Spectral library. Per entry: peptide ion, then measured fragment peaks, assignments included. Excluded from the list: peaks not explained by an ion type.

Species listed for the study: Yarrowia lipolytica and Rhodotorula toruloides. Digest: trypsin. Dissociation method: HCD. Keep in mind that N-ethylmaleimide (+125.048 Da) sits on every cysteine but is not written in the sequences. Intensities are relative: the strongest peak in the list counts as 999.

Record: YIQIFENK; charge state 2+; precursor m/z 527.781
mz=120.08, relInt=52, assignment=immonium F
mz=129.10, relInt=68, assignment=y1-18
mz=130.09, relInt=21, assignment=y1-17
mz=136.08, relInt=467, assignment=immonium Y
mz=147.11, relInt=49, assignment=y1
mz=214.15, relInt=36, assignment=int(IQ-28)
mz=242.15, relInt=51, assignment=int(IQ)
mz=244.13, relInt=31, assignment=y2-17
mz=249.16, relInt=999, assignment=a2
mz=261.16, relInt=145, assignment=y2
mz=269.14, relInt=20, assignment=y4^2+
mz=277.12, relInt=29, assignment=int(FE)
mz=277.15, relInt=202, assignment=b2
mz=372.19, relInt=76, assignment=y3-18
mz=380.70, relInt=164, assignment=y6-18^2+
mz=389.22, relInt=14, assignment=int(QIF)
mz=389.71, relInt=45, assignment=y6^2+
mz=390.20, relInt=78, assignment=y3
mz=391.16, relInt=21, assignment=int(FEN)
mz=405.21, relInt=176, assignment=b3
mz=446.25, relInt=27, assignment=y7^2+
mz=519.27, relInt=20, assignment=precursor-17^2+
mz=520.24, relInt=16, assignment=y4-17
mz=537.27, relInt=266, assignment=y4
mz=650.35, relInt=353, assignment=y5
mz=760.40, relInt=148, assignment=y6-18
mz=761.38, relInt=404, assignment=y6-17
mz=778.41, relInt=779, assignment=y6
mz=891.49, relInt=115, assignment=y7
Posterior probability: 0.99

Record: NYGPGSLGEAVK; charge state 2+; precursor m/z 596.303
mz=129.10, relInt=60, assignment=y1-18
mz=136.07, relInt=157, assignment=immonium Y
mz=147.11, relInt=86, assignment=y1
mz=212.10, relInt=31, assignment=int(GPG)
mz=246.18, relInt=36, assignment=y2
mz=250.12, relInt=708, assignment=a2
mz=261.09, relInt=107, assignment=b2-17
mz=278.11, relInt=328, assignment=b2
mz=318.11, relInt=44, assignment=b3-17
mz=335.13, relInt=105, assignment=b3
mz=429.24, relInt=272, assignment=y9^2+
mz=457.75, relInt=145, assignment=y10^2+
mz=503.28, relInt=103, assignment=y5
mz=539.28, relInt=45, assignment=y11^2+
mz=616.36, relInt=93, assignment=y6
mz=760.41, relInt=90, assignment=y8
mz=857.47, relInt=532, assignment=y9
mz=914.49, relInt=999, assignment=y10
Posterior probability: 0.99

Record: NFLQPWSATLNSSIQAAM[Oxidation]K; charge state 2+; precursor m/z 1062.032
mz=120.08, relInt=62, assignment=immonium F
mz=234.12, relInt=392, assignment=a2
mz=242.15, relInt=106, assignment=int(LQ)
mz=262.12, relInt=468, assignment=b2
mz=284.14, relInt=74, assignment=int(PW)
mz=357.19, relInt=83, assignment=b3-18
mz=358.17, relInt=112, assignment=b3-17
mz=375.20, relInt=639, assignment=b3
mz=436.22, relInt=100, assignment=y4
mz=503.26, relInt=99, assignment=b4
mz=810.91, relInt=337, assignment=y15^2+
mz=865.94, relInt=107, assignment=y16-18^2+
mz=874.93, relInt=76, assignment=y16^2+
mz=1078.55, relInt=120, assignment=y10
mz=1179.61, relInt=173, assignment=y11
mz=1250.65, relInt=178, assignment=y12
mz=1337.67, relInt=185, assignment=y13
mz=1556.80, relInt=201, assignment=y15-64
mz=1620.80, relInt=999, assignment=y15
Posterior probability: 0.99